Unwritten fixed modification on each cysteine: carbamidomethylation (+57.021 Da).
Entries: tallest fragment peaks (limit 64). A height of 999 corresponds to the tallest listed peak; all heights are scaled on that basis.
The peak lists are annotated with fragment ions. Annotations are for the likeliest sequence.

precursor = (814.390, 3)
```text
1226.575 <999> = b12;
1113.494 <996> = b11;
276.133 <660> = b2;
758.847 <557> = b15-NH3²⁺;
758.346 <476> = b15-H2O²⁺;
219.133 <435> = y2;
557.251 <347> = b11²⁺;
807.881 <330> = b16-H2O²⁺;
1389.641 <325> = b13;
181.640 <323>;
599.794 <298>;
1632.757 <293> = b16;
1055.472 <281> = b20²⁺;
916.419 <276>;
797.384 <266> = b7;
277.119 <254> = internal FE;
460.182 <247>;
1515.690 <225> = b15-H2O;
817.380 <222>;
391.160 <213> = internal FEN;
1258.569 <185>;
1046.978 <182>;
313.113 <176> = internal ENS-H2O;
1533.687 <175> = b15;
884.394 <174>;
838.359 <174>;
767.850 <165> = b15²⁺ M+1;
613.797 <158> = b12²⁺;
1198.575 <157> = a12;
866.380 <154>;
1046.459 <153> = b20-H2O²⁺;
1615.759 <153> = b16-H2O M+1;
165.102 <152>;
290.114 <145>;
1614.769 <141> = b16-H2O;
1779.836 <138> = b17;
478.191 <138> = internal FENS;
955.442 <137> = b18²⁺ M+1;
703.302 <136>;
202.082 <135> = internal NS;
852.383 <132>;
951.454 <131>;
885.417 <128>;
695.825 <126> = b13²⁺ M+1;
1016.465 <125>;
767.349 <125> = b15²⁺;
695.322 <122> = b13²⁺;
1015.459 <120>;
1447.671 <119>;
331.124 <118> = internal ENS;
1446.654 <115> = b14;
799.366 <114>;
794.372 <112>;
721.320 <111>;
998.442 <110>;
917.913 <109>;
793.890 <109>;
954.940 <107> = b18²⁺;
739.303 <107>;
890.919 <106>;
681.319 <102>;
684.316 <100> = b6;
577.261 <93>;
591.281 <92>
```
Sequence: FQVGDHISGGDIYGSVFENSLIS
P(correct): 0.99
Other contenders: none found
Mods: none; Molecular formula: C109H161N27O37; Matched intensity: 67%; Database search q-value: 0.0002; Neutral mass: 2440.148 Da

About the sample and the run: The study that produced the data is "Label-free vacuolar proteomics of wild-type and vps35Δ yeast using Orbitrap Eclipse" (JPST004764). In terms of species, the sample is from Saccharomyces cerevisiae. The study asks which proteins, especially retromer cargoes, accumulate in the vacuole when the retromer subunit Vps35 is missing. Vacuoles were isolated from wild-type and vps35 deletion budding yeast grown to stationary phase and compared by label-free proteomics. The sample: strain: BY4741; material: isolated vacuoles; genotype: wild type; time: stationary phase. Peptides were generated by digestion with trypsin. Which instrument and fragmentation? Orbitrap Eclipse and HCD.